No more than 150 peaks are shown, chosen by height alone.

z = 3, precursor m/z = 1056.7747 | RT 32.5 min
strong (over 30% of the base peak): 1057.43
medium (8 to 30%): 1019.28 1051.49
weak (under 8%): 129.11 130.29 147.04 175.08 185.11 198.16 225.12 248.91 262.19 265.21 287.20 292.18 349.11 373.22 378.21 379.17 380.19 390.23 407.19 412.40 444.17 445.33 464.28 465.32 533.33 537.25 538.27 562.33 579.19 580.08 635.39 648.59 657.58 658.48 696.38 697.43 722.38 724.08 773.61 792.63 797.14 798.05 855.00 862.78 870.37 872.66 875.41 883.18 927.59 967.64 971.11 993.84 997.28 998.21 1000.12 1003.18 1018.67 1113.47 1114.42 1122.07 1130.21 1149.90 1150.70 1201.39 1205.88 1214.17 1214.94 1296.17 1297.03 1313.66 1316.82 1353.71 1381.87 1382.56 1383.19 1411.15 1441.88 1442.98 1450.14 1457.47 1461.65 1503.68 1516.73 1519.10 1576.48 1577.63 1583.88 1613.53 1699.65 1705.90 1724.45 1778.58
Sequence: DGPHGDYQGGEGPGHDFRGGDFSSSDFQSR [high, 99%]
Modified residues: none
Elemental formula: C133H182N42O50
Monoisotopic mass: 3167.2990 Da
Backbone bonds with an ion: 14 of 29
Protein's organism: Mus musculus
Measured neutral mass: 3167.302 Da
Residues the ladder does not order: G2-H4, G5-D6, G9-E11, P13-H15, F17-G20, D21-D26
Peak annotations: y1 = 175.08, y2 = 262.19, y3-NH3 = 373.22, a4 = 379.17, y3 = 390.23, b4 = 407.19, y4 = 537.25, y4 isotope = 538.27, b6 = 579.19, b6 isotope = 580.08, y14^2 = 797.14, b8 = 870.37, b20^2 = 997.28, y18^2 = 1000.12, y29^3 = 1018.67, y19-H2O^2 = 1019.28, b11 = 1113.47, b11 isotope = 1114.42, y22^2 = 1149.90, y23^2 = 1214.17, b26^2 = 1316.82, y26^2 = 1381.87, b15 = 1461.65

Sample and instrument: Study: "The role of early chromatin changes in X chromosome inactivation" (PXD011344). This one is from Mus musculus. Conditions of this sample: strain: TX1072 female embryonic stem cell line or derived clone; material: embryonic stem cell nuclear extract; extract: anti-FLAG immunoprecipitation, on-bead digest. The sample was digested using trypsin. Fragment spectra were generated by HCD and measured on Orbitrap Fusion. Fragment tolerance: 0.5 m/z.